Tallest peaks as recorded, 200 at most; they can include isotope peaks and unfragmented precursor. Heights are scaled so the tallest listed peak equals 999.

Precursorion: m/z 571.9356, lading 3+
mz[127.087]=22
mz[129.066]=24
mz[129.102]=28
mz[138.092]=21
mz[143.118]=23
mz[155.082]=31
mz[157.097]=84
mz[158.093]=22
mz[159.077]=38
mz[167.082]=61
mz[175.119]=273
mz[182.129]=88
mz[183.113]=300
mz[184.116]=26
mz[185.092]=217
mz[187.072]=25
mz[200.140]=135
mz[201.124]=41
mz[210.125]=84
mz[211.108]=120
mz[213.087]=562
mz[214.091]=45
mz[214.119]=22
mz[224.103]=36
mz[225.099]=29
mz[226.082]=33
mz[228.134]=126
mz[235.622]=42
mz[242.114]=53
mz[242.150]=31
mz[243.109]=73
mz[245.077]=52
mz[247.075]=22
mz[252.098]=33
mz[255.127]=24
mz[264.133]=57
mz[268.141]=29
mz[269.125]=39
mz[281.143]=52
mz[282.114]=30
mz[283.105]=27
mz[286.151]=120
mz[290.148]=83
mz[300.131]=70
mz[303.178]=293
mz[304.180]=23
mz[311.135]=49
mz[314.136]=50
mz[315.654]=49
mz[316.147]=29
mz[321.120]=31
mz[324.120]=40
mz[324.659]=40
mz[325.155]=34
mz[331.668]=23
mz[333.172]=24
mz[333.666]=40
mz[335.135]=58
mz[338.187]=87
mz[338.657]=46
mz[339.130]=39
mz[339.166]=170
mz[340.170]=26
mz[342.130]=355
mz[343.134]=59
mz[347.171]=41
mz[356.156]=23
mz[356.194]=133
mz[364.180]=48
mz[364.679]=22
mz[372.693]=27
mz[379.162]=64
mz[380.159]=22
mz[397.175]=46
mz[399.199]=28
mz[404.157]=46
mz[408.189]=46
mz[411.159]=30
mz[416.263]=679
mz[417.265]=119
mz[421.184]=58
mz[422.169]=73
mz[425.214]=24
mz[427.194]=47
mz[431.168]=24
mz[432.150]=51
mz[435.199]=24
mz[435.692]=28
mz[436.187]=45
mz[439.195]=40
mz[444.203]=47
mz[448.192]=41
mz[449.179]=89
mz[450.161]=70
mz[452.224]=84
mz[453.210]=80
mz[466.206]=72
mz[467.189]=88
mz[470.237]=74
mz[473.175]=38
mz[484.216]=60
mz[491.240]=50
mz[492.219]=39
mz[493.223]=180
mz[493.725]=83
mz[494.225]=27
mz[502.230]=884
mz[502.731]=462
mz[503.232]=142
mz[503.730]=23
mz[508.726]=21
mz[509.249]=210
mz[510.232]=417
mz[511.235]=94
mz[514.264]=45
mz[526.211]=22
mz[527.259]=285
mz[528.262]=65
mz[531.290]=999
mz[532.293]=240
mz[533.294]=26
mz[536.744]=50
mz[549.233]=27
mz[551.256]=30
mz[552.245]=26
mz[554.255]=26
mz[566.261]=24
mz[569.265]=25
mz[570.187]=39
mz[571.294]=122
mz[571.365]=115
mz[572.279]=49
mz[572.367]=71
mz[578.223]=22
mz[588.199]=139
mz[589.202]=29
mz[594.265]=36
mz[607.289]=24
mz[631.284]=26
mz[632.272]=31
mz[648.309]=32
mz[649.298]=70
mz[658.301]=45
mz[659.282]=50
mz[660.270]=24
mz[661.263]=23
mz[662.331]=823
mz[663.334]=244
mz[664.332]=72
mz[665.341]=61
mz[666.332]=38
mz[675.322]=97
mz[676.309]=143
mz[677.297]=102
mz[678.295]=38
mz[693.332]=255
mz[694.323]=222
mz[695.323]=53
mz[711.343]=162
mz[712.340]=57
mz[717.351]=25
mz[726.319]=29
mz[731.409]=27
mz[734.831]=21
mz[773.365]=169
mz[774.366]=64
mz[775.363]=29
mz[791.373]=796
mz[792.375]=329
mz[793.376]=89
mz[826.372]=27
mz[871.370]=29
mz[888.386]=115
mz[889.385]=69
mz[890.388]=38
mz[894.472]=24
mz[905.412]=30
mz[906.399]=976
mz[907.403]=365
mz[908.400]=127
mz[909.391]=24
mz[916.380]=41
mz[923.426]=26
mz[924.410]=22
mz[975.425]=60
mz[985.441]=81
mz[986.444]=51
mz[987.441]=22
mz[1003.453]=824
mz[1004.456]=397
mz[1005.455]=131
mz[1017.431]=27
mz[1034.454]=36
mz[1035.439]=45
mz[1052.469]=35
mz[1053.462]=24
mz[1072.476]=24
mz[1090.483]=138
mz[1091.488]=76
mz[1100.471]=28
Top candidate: QVQNGPSPDEMDIQR
Estimated confidence: firm, 99%
Molecular formula: C69H112N22O27S
Mass error: +3.6 ppm
Bonds covered: 13 of 14
Species: Homo sapiens
Observed mass: 1712.785 Da
Peak identities: internal-GP-CO at 127.087 | internal-GP at 155.082 | internal-PS-CO at 157.097 | y1-NH3+ at 158.093 | internal-PS-H2O at 167.082 | y1+ at 175.119 | internal-PS at 185.092 | a2+ at 200.140 | b2-H2O+ at 210.125 | b2-NH3+ at 211.108 | internal-PD at 213.087 | internal-PD M+1 at 214.091 | internal-GPS-H2O at 224.103 | b2+ at 228.134 | internal-GPS at 242.114 | internal-IQ at 242.150 | internal-QN at 243.109 | internal-DE at 245.077 | internal-MD at 247.075 | internal-NGP at 269.125 | y2-NH3+ at 286.151 | internal-QNG at 300.131 | y2+ at 303.178 | y2+ M+1 at 304.180 | internal-PDE-H2O at 324.120 | y5++ at 331.668 | b3-H2O+ at 338.187 | b3-NH3+ at 339.166 | b3-NH3+ M+1 at 340.170 | internal-PDE at 342.130 | internal-PDE M+1 at 343.134 | internal-NGPS at 356.156 | b3+ at 356.194 | internal-PSPD at 397.175 | internal-VQNG at 399.199 | y3+ at 416.263 | y3+ M+1 at 417.265 | b4-H2O+ at 452.224 | b4-NH3+ at 453.210 | b4+ at 470.237 | y8-H2O++ at 493.223 | y8-H2O++ M+1 at 493.725 | y8-H2O++ M+2 at 494.225 | y8++ at 502.230 | y8++ M+1 at 502.731 | y8++ M+2 at 503.232 | y8++ M+3 at 503.730 | b5-H2O+ at 509.249 | b5-NH3+ at 510.232 | b5-NH3+ M+1 at 511.235 | y4-NH3+ at 514.264 | internal-PSPDE at 526.211 | b5+ at 527.259 | b5+ M+1 at 528.262 | y4+ at 531.290 | y4+ M+1 at 532.293 | y4+ M+2 at 533.294 | y9-H2O++ at 536.744 | parent-NH3+++ at 566.261 | internal-PDEMD at 588.199 | internal-PDEMD M+1 at 589.202 | b6-NH3+ at 607.289 | y5+ at 662.331 | y5+ M+1 at 663.334 | y5+ M+2 at 664.332 | y5+ M+3 at 665.341 | b7-H2O+ at 693.332 | b7-NH3+ at 694.323 | b7-NH3+ M+1 at 695.323 | b7+ at 711.343 | b7+ M+1 at 712.340 | y13-H2O++ at 734.831 | y6-H2O+ at 773.365 | y6-H2O+ M+1 at 774.366 | y6-H2O+ M+2 at 775.363 | y6+ at 791.373 | y6+ M+1 at 792.375 | y6+ M+2 at 793.376 | y7-H2O+ at 888.386 | y7-H2O+ M+1 at 889.385 | y7-H2O+ M+2 at 890.388 | b9-H2O+ at 905.412 | y7+ at 906.399 | y7+ M+1 at 907.403 | y7+ M+2 at 908.400 | b9+ at 923.426 | y8-H2O+ at 985.441 | y8-H2O+ M+1 at 986.444 | y8-H2O+ M+2 at 987.441 | y8+ at 1003.453 | y8+ M+1 at 1004.456 | y8+ M+2 at 1005.455 | b10-H2O+ at 1034.454 | b10-NH3+ at 1035.439 | b10+ at 1052.469 | y9-H2O+ at 1072.476 | y9+ at 1090.483 | y9+ M+1 at 1091.488

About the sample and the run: The sample under study is from Homo sapiens. enzyme=trypsin. Ions fragmented via HCD.